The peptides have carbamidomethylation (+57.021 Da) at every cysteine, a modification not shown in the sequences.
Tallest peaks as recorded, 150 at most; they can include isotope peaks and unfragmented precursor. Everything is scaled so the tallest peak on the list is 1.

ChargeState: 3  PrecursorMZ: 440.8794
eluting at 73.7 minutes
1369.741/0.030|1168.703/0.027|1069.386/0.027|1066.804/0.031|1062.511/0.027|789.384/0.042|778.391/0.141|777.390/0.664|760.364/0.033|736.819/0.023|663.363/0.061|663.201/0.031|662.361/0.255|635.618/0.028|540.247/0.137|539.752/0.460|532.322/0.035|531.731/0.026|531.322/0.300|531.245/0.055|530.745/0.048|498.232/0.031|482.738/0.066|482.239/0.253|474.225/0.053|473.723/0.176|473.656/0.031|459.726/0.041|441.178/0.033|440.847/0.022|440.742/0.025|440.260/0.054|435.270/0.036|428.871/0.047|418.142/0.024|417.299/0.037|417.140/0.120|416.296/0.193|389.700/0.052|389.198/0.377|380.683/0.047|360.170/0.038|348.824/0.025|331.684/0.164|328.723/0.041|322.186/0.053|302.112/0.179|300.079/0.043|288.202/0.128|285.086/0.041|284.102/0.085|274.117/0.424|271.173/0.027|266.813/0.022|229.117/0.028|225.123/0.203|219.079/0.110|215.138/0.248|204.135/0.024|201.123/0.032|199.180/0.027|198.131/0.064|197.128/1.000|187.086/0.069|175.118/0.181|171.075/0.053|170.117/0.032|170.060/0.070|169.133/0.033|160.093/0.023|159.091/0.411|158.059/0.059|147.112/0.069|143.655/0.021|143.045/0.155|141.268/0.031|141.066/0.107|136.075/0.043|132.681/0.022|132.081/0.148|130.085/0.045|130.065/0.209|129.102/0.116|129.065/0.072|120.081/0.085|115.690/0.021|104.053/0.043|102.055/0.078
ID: ELDWDMDKLR (confident, 99%)
PTMs: none; Chemical formula: C57H89N15O19S; Theoretical neutral mass: 1319.6180 Da; Precursor mass error: -1.2 ppm; Intensity explained: 60%; Bond coverage: 8 of 9; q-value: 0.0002; Observed mass: 1319.616 Da
Peak annotations: 175.118 = y1, 288.202 = y2, 416.296 = y3, 531.322 = y4, 662.361 = y5, 331.684 = y5^2, 777.390 = y6, 389.198 = y6^2, 482.239 = y7^2, 539.752 = y8^2, 360.170 = y8^3, 271.173 = y2-NH3, 760.364 = y6-NH3, 380.683 = y6-NH3^2, 473.723 = y7-NH3^2, 530.745 = y8-H2O^2, 225.123 = b2-H2O, 102.055 = a1, 215.138 = a2, 201.123 = int. LD-CO, 229.117 = int. LD, 274.117 = int. DW-CO, 302.112 = int. DW, 417.140 = int. DWD, 104.053 = immonium M, 159.091 = immonium W, 160.093 = immonium W iso1, 389.700 = y6^2 iso1, 417.299 = y3 iso1, 418.142 = int. DWD iso1, 474.225 = y7-NH3^2 iso1, 482.738 = y7^2 iso1, 531.245 = y8-H2O^2 iso1, 532.322 = y4 iso1, 663.363 = y5 iso1, 778.391 = y6 iso1

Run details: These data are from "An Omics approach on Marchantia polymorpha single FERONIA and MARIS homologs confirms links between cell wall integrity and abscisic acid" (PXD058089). The sample under study is from Marchantia polymorpha. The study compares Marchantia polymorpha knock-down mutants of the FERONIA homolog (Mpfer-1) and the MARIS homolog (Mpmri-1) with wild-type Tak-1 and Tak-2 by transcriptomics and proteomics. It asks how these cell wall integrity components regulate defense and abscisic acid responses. Recorded for this sample: run type: fraction series; material: thallus with rhizoids; pooled conditions: Tak-1, Tak-2, Mpfer-1, Mpmri-1; extract: strong cation exchange fractionation; fraction: SCX fraction 7. Digestion protease: trypsin. Tandem mass spectra were obtained on Q Exactive Plus by means of HCD fragmentation.